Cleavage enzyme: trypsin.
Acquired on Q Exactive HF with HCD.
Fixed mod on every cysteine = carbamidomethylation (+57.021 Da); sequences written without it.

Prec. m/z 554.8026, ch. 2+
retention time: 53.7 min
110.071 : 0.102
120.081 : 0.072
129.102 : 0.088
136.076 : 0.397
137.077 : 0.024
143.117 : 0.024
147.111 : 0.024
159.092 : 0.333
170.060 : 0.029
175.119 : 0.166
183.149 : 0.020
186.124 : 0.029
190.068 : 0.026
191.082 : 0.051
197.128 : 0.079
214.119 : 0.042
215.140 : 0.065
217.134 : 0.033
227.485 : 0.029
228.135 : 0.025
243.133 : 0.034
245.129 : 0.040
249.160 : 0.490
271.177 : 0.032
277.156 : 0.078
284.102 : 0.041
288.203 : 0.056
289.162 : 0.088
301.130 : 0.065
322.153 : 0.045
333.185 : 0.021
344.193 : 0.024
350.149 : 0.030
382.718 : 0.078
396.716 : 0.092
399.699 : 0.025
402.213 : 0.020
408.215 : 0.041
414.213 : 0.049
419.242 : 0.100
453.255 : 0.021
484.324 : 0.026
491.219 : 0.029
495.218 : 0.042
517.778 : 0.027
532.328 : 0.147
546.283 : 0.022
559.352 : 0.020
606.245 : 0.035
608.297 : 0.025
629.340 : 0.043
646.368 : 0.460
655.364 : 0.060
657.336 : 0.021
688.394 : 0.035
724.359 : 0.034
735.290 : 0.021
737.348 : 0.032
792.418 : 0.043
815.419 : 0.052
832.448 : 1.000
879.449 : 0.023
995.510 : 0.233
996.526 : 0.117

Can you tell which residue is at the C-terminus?
Arginine, i.e. R.

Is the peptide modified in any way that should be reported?
None.

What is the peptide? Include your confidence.
LYWNLMLR (high, 99%)

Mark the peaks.
136.076: imm. Y | 137.077: imm. Y 13C | 159.092: imm. W | 175.119: y1 | 228.135: internal NL | 249.160: a2 | 271.177: y2-NH3 | 277.156: b2 | 288.203: y2 | 301.130: internal WN | 322.153: internal YW-CO | 350.149: internal YW | 402.213: y3-NH3 | 408.215: y6-NH3^2+ | 414.213: internal WNL | 419.242: y3 | 532.328: y4 | 546.283: prec-NH3^2+ | 629.340: y5-NH3 | 646.368: y5 | 815.419: y6-NH3 | 832.448: y6 | 995.510: y7

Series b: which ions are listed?
b2.

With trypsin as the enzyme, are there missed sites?
Zero missed sites.